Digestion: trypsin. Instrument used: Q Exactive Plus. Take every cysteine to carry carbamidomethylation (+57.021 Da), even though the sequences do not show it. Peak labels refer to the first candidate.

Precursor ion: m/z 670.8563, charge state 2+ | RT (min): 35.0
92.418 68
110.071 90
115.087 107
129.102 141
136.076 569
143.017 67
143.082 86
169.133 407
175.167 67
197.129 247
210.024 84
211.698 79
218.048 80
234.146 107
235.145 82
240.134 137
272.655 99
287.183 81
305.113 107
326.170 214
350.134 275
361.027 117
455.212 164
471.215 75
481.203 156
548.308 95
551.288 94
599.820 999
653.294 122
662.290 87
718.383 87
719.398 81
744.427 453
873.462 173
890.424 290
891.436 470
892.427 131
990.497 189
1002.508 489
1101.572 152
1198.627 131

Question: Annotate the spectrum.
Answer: 115.087 a2 | 129.102 y1-18 | 143.082 b2 | 234.146 y2 | 240.134 b3 | 326.170 int(PVE) | 455.212 int(PVEE) | 548.308 y5 | 551.288 y10^2 | 599.820 y11^2 | 744.427 y7 | 873.462 y8 | 1002.508 y9 | 1101.572 y10 | 1198.627 y11

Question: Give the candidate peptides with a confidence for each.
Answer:
1) AAPVEEPVGEKSK 99%

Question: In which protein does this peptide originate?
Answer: Uncharacterized protein (AN1_LOCUS24596, A0A5S9YAR6), residues 228 to 240 (shared; other genes: 3).

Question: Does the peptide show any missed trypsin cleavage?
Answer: 1 skipped, after K11.

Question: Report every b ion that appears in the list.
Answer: b2 and b3.

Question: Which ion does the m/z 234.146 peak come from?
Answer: The peak at m/z 234.146 is y2: the last 2 residues (SK), charge 1+.